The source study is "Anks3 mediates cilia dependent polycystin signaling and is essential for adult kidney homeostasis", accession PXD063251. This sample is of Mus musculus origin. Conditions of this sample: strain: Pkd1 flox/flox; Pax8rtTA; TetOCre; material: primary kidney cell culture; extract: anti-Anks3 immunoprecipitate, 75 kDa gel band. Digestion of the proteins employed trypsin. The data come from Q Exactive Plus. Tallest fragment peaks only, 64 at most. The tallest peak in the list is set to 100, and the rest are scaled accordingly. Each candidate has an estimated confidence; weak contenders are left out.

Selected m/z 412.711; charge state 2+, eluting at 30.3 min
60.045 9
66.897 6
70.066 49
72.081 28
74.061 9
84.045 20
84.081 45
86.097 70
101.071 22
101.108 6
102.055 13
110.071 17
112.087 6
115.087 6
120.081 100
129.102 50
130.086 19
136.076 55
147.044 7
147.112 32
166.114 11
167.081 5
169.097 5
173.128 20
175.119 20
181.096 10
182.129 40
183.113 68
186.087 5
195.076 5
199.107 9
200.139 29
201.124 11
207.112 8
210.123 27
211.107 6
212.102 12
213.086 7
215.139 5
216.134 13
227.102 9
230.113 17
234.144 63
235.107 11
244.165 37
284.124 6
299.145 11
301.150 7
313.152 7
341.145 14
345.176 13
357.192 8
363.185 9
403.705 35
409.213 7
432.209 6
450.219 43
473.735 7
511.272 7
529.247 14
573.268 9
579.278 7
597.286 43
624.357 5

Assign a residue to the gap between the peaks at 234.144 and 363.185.
Subtraction gives 129.041, which matches the residue mass of glutamate (E) (129.043).

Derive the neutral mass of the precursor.
823.407 Da, the result of (m/z minus 1.00728) times 2.

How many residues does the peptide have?
Its length is 7 residues.

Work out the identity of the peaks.
147.112 y1 +K | 234.144 y2 +S | 363.185 y3 +E | 450.219 y4 +S | 597.286 y5 +F | 299.145 y5 2+ | 129.102 y1-H2O | 130.086 y1-NH3 | 216.134 y2-H2O | 345.176 y3-H2O | 432.209 y4-H2O | 579.278 y5-H2O | 210.123 b2-H2O | 211.107 b2-NH3 | 357.192 b3-H2O | 573.268 b5-H2O | 101.071 a1 | 200.139 a2 | 403.705 parent-H2O 2+ | 207.112 int. FS-CO | 235.107 int. FS | 60.045 Imm-S | 72.081 Imm-V | 84.045 Imm-E-H2O | 84.081 Imm-K-NH3 | 101.108 Imm-K | 102.055 Imm-E | 120.081 Imm-F

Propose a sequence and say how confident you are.
QVFSESK (prob. 99%)

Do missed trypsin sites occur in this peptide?
No site was missed.

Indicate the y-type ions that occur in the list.
y1, y2, y3, y4 and y5.

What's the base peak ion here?
The ion at m/z 120.081 is Imm-F, corresponding to the immonium ion of phenylalanine.